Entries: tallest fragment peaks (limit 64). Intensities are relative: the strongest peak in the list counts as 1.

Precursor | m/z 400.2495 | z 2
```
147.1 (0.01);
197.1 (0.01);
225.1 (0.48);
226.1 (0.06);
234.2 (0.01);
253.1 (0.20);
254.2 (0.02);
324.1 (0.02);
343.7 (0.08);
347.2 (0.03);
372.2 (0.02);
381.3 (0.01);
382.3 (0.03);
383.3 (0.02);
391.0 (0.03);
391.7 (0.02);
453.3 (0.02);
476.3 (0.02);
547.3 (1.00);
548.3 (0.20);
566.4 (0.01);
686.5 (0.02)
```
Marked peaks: nothing assigned
Best hit: unassigned

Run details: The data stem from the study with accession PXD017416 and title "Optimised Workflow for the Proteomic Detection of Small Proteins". The sample under study is from Bacillus subtilis subsp. subtilis str. 168. Experimental condition: strain: 168 trp+; material: cells (intracellular proteins); extract: Lys-C digest; method: LTQ Orbitrap Elite, CID. These are CID spectra. Expect fragment mass errors of up to 0.5 m/z.